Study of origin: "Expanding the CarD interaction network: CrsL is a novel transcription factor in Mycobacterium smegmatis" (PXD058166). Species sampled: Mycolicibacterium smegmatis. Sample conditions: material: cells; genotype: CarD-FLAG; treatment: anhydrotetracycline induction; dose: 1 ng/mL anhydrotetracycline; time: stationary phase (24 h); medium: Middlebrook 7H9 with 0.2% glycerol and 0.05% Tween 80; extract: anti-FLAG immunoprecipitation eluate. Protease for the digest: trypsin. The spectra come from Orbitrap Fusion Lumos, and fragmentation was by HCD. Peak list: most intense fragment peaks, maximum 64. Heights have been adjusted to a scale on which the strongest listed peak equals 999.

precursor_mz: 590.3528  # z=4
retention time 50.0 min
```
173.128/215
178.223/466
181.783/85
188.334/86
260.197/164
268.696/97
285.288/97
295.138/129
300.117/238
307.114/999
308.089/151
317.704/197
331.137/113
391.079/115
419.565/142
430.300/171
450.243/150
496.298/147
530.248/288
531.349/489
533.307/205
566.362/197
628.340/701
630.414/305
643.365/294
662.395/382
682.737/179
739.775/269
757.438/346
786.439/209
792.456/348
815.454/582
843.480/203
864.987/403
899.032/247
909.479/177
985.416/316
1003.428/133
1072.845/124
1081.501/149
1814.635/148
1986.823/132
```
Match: AAGIHLVLATQRPSVDVVTGLIK
Match probability: 0.90
Next best: none
Modifications: none; Elemental formula: C106H184N30O30; Theoretical neutral mass: 2357.3795 Da; Precursor mass error: +1.1 ppm; Matched intensity: 30%; Residues whose order the peaks leave open: A1-I4, L6-V7, A9-D16, G20-L21, I22-K23
Peak assignments:
```
173.128/215 [n/a]
178.223/466 [n/a]
181.783/85 [n/a]
188.334/86 [n/a]
260.197/164 [y2]
268.696/97 [n/a]
285.288/97 [n/a]
295.138/129 [n/a]
300.117/238 [n/a]
307.114/999 [n/a]
308.089/151 [n/a]
317.704/197 [n/a]
331.137/113 [n/a]
391.079/115 [n/a]
419.565/142 [n/a]
430.300/171 [y4]
450.243/150 [b5]
496.298/147 [n/a]
530.248/288 [n/a]
531.349/489 [y5]
533.307/205 [n/a]
566.362/197 [n/a]
628.340/701 [n/a]
630.414/305 [y6]
643.365/294 [n/a]
662.395/382 [b7]
682.737/179 [y19^3+]
739.775/269 [n/a]
757.438/346 [n/a]
786.439/209 [n/a]
792.456/348 [y15^2+]
815.454/582 [b16^2+]
843.480/203 [n/a]
864.987/403 [b17^2+]
899.032/247 [n/a]
909.479/177 [n/a]
985.416/316 [n/a]
1003.428/133 [n/a]
1072.845/124 [n/a]
1081.501/149 [n/a]
1814.635/148 [n/a]
1986.823/132 [n/a]
```